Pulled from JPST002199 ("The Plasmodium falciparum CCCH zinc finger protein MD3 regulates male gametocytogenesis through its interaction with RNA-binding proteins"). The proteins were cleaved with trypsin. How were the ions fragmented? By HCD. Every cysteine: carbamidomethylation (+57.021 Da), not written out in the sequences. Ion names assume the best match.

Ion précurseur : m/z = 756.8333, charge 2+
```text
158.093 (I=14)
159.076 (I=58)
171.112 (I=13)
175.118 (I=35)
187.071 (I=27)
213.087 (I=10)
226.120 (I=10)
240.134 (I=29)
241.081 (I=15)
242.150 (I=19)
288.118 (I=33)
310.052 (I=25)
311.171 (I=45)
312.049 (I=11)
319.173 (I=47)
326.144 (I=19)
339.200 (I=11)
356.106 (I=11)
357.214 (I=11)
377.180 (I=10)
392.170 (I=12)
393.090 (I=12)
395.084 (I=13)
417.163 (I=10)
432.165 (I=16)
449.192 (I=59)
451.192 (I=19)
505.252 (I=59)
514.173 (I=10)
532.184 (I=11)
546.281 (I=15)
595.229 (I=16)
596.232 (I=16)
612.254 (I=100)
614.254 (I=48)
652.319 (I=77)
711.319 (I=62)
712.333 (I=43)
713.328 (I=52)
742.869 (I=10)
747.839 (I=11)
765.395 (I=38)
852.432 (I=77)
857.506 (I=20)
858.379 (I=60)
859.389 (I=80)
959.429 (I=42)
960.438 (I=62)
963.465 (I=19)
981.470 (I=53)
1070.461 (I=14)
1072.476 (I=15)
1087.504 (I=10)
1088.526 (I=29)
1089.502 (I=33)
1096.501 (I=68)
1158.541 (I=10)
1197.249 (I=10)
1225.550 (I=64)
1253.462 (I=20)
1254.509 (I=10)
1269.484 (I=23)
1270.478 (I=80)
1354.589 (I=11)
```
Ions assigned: 175.12 is y1 +R; 319.17 is y3 +SG; 505.25 is y4 +W; 652.32 is y5 +F; 765.40 is y6 +L; 852.43 is y7 +S; 981.47 is y8 +E; 1096.50 is y9 +D; 1225.55 is y10 +E; 1354.59 is y11 +E; 159.08 is b2 +TG; 288.12 is b3 +E; 417.16 is b4 +E; 532.18 is b5 +D; 158.09 is y1-17; 963.47 is y8-18; 514.17 is b5-18; 747.84 is precursor-18(2+)
Candidates, best first:
1) TGEEDESLFWSGR - 0.99
Mods: none
Mass error: -0.5 ppm
Bonds covered: 10 of 12
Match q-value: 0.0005
Neutral mass: 1511.652 Da
Order not shown by the fragments: T1-G2, S11-G12